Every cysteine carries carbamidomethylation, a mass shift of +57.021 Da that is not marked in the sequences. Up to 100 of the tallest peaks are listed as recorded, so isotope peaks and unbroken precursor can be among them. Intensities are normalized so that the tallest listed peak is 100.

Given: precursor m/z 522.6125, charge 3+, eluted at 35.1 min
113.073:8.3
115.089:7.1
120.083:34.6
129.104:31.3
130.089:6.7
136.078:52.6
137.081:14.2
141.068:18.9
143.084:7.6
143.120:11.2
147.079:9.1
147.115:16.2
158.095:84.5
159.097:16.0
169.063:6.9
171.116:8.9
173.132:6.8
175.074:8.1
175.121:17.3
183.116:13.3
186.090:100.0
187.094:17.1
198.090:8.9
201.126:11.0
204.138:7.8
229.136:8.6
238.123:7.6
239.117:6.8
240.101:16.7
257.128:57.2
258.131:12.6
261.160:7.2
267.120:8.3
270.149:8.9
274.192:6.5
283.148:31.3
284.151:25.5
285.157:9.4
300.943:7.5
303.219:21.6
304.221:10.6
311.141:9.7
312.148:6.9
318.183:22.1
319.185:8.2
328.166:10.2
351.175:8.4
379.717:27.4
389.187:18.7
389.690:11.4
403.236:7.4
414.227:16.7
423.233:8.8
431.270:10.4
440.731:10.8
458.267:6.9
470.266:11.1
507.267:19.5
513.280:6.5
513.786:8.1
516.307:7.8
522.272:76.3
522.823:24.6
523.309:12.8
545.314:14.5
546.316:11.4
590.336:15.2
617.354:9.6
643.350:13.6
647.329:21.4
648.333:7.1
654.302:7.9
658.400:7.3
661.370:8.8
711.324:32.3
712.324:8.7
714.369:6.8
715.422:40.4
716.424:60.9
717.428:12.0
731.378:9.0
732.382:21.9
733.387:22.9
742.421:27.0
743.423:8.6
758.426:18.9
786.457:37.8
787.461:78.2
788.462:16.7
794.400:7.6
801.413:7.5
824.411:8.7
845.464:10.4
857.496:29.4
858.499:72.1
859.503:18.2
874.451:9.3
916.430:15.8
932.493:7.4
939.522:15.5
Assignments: y1-H2O at 129.10, y1-NH3 at 130.09, y1 at 147.12, y2 at 204.14, y3 at 351.18, y5 at 507.27, b6 at 643.35, y7-CH4SO at 647.33, y7-CH4SO isotope at 648.33, y6 at 654.30, y7 at 711.32, y7 isotope at 712.32, y14-NH3++ at 731.38, b7 at 742.42, b7 isotope at 743.42, y8 at 824.41
Possible peptides:
  SKQEIGVIGM[+15.9949]GVM[+15.9949]GK (prob. 90%)
Calculated mass: 1564.7953 Da
Error: +13.0 ppm
Backbone bonds with an ion: 8 of 14
Source protein: 6-phosphogluconate dehydrogenase, decarboxylating (gndA, A0A1D2LDY5)
Species: Brochothrix thermosphacta
Precursor neutral mass: 1564.816 Da
Residues the ladder does not order: S1-G6, G11-V12
Probably co-isolated: NAAAGLNIGGGK, 2+, precursor 521.79. Ions: b2 at 186.09, b3 at 257.13, y3 at 261.16, y4 at 318.18, b4 at 328.17, y5 at 431.27, y6 at 545.31, y7 at 658.40, y8 at 715.42, y9 at 786.46, y10 at 857.50

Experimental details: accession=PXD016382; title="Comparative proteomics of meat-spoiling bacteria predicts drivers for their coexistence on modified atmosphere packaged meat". Experimental condition: material: bacterial cells; medium: meat simulation medium; time: exponential growth phase. The peptides come from proteins digested with trypsin. MS instrument: Q Exactive HF-X | fragmentation: HCD.